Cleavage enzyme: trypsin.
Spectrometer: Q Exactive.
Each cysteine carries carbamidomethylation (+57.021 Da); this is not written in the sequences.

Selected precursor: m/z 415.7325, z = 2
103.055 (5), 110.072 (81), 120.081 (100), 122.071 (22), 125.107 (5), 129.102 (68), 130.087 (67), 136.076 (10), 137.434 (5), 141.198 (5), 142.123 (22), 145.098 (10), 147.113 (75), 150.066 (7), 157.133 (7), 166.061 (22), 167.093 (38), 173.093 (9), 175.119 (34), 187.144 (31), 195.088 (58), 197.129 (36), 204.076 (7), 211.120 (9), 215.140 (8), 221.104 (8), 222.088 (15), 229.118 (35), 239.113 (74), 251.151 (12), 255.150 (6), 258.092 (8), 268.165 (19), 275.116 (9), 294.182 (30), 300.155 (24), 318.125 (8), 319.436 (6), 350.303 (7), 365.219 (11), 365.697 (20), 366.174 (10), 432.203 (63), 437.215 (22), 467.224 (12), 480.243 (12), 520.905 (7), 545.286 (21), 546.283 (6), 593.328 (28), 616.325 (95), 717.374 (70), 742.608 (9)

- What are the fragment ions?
  175.119 [y1], 187.144 [a2], 197.129 [b2-H2O], 215.140 [b2], 268.165 [b3-H2O], 300.155 [y5-NH3²⁺], 318.125 [y2-NH3], 432.203 [y3], 545.286 [y4], 616.325 [y5], 717.374 [y6]

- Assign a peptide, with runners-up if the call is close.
  ITALPCR, 99%
Apparently also in the isolation window: THLDAFK, 2+, precursor 416.22. Ions: 147.113 [y1], 239.113 [b2], 294.182 [y2], 365.219 [y3], 467.224 [b4], 480.243 [y4], 593.328 [y5]